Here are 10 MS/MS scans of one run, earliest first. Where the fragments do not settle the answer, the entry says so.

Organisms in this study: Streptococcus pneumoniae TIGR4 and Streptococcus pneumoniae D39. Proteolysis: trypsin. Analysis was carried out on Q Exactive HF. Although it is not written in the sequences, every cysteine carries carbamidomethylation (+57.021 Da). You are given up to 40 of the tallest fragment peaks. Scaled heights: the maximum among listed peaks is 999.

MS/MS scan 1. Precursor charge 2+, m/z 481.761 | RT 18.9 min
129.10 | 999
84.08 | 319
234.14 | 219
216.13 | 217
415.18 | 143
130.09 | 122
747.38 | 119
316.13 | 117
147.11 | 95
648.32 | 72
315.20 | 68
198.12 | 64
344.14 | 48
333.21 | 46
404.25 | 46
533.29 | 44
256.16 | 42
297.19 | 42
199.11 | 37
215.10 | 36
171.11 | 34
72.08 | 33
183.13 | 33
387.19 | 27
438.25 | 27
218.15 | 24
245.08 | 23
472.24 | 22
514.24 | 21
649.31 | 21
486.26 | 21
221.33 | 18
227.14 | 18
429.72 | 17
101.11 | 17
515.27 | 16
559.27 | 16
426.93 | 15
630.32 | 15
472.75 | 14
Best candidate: SKVDEAVSK (secure)
Peak identities:
72.08: Imm-V
84.08: Imm-K-NH3
101.11: Imm-K
129.10: y(1)-H2O
147.11: y(1)
198.12: b(2)-H2O
199.11: b(2)-NH3
216.13: b(2)
234.14: y(2)
297.19: b(3)-H2O
315.20: b(3)
333.21: y(3)
344.14: internal VDE
387.19: internal EAVS
404.25: y(4)
415.18: internal VDEA
438.25: y(8)++
472.24: internal KVDE
472.75: precursor-H2O++
533.29: y(5)
559.27: b(5)
630.32: b(6)
648.32: y(6)
747.38: y(7)

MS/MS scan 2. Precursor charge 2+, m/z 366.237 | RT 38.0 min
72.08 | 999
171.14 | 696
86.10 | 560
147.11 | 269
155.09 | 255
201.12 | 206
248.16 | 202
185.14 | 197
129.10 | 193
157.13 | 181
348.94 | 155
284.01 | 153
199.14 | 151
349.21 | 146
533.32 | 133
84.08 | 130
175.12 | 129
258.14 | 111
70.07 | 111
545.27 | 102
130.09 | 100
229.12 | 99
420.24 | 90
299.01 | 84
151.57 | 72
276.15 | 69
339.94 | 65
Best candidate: VVIATTK (secure)
Peak identities:
72.08: Imm-V
84.08: Imm-K-NH3
86.10: Imm-L/I
129.10: y(1)-H2O
130.09: y(1)-NH3
147.11: y(1)
199.14: b(2)
248.16: y(2)
349.21: y(3)
420.24: y(4)
533.32: y(5)

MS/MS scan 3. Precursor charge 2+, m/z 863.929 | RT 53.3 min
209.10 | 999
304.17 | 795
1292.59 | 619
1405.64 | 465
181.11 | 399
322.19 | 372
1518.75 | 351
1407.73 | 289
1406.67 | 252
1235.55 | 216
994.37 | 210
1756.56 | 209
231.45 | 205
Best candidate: HALLGAGIESSHSYER (probable)
Peak identities:
181.11: a(2)
209.10: b(2)
304.17: b(3)-H2O
322.19: b(3)
1235.55: y(11)
1292.59: y(12)
1518.75: y(14)

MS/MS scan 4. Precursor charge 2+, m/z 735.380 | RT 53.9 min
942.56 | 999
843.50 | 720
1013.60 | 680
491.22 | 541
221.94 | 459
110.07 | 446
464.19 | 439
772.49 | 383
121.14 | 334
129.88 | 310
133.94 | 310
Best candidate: M[+15.9949]GDHAVAIAQATIR (uncertain)
Peak identities:
110.07: Imm-H
464.19: b(5)-CH4SO
843.50: y(8)
942.56: y(9)
1013.60: y(10)

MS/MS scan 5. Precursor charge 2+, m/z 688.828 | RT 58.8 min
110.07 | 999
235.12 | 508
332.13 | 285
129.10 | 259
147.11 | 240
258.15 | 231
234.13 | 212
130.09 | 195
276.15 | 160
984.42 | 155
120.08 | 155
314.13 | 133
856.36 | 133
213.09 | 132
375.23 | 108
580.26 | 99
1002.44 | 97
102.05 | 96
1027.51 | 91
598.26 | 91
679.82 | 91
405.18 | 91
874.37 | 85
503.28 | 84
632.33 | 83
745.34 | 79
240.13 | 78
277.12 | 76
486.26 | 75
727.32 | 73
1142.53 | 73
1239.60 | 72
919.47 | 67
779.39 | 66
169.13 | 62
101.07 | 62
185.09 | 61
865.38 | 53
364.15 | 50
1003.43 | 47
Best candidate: HPDTFFEQVEK (secure)
Peak identities:
101.07: Imm-Q
102.05: Imm-E
110.07: Imm-H
120.08: Imm-F
130.09: y(1)-NH3
147.11: y(1)
185.09: internal PD-CO
213.09: internal PD
235.12: b(2)
258.15: y(2)-H2O
276.15: y(2)
277.12: internal FE
314.13: internal PDT
332.13: b(3)-H2O
375.23: y(3)
405.18: internal FEQ
486.26: y(4)-NH3
503.28: y(4)
580.26: b(5)-H2O
598.26: b(5)
632.33: y(5)
679.82: precursor-H2O++
727.32: b(6)-H2O
745.34: b(6)
779.39: y(6)
856.36: b(7)-H2O
874.37: b(7)
984.42: b(8)-H2O
1002.44: b(8)
1027.51: y(8)
1142.53: y(9)
1239.60: y(10)

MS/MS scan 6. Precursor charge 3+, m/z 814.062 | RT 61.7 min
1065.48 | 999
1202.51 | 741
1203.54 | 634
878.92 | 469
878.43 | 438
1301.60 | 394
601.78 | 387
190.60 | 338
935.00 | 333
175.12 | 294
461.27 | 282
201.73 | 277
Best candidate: AAGENEIIQNVVHGSDSEESAKR (uncertain)
Peak identities:
175.12: y(1)
601.78: y(11)++
878.43: y(16)++
1065.48: y(10)
1301.60: y(12)

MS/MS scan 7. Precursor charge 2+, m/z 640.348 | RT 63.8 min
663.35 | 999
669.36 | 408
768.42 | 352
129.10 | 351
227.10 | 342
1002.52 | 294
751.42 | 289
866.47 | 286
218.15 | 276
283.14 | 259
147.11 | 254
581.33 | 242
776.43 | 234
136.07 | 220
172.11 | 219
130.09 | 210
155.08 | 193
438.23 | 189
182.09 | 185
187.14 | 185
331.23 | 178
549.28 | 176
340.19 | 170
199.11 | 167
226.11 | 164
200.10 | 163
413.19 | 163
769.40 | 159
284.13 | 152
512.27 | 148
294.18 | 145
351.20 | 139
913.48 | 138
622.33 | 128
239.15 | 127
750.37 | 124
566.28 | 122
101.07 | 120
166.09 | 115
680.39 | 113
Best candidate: QATIDAVSYLAK (secure)
Peak identities:
101.07: a(1)
129.10: y(1)-H2O
130.09: y(1)-NH3
136.07: Imm-Y
147.11: y(1)
172.11: a(2)
182.09: b(2)-H2O
200.10: b(2)
218.15: y(2)
283.14: b(3)-H2O
331.23: y(3)
581.33: y(5)
680.39: y(6)
751.42: y(7)
866.47: y(8)
Probably mixed in: KQPDSLVM[+15.9949]PEIPQGSFK, 3+, precursor 639.66. Ions: y(4) 438.23, y(6) 663.35, b(6) 669.36, y(7) 776.43, y(9) 1002.52

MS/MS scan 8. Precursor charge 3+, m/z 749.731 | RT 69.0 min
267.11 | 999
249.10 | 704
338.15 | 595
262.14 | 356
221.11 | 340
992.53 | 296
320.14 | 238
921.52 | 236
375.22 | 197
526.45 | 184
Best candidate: EHAPDKIVLDHAFGQTILDK (probable)
Peak identities:
249.10: b(2)-H2O
262.14: y(2)
267.11: b(2)
320.14: b(3)-H2O
338.15: b(3)
375.22: y(3)
921.52: y(8)
992.53: y(9)

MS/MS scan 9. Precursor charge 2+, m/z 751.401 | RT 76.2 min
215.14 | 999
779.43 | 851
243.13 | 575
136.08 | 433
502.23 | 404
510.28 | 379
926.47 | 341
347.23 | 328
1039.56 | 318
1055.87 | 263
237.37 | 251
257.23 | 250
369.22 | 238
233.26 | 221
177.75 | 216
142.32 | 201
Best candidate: LEGYLFPATYSIK (probable)
Peak identities:
136.08: Imm-Y
215.14: a(2)
243.13: b(2)
347.23: y(3)
510.28: y(4)
779.43: y(7)

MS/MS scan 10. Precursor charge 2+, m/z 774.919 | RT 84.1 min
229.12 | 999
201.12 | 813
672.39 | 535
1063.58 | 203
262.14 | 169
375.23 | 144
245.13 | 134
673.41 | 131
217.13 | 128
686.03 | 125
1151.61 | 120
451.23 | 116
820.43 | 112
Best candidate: DLAVSPFFPTVLDK (probable)
Peak identities:
201.12: a(2)
217.13: internal PF-CO
229.12: b(2)
245.13: internal PF
262.14: y(2)
375.23: y(3)
672.39: y(6)
1063.58: y(9)